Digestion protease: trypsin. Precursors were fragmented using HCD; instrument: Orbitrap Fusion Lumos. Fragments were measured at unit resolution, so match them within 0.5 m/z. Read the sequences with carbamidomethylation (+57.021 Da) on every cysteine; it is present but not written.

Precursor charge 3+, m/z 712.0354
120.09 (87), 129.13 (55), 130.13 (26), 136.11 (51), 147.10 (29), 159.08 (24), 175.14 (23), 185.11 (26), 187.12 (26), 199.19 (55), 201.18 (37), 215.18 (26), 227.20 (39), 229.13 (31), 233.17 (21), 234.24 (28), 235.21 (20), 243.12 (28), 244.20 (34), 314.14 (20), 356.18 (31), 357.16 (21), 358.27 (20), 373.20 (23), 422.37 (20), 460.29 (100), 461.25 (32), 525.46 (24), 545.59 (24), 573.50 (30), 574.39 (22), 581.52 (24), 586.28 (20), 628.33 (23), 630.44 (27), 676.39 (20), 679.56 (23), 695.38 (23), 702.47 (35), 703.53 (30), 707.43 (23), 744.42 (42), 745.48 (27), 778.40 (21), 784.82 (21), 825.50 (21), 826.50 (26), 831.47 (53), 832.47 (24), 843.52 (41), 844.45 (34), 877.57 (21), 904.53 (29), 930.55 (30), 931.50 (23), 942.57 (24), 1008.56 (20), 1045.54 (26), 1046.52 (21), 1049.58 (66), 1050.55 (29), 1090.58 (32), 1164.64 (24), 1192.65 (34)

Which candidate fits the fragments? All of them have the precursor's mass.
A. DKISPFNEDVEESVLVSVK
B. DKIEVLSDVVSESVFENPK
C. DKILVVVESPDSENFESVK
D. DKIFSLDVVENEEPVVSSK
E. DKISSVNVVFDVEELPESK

E (DKISSVNVVFDVEELPESK).

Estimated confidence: 99%
Fragment matches:
120.09 → Imm-F
129.13 → y1-H2O+
147.10 → y1+
227.20 → b2-NH3+
234.24 → y2+
244.20 → b2+
422.37 → b8++
460.29 → y4+
461.25 → y4+ isotope
545.59 → b10++
573.50 → y5+
630.44 → b6+
702.47 → y6+
744.42 → b7+
825.50 → b8-H2O+
826.50 → b8-NH3+
831.47 → y7+
832.47 → y7+ isotope
843.52 → b8+
877.57 → b16-H2O++
930.55 → y8+
931.50 → y8+ isotope
942.57 → b9+
1045.54 → y9+
1046.52 → y9+ isotope
1192.65 → y10+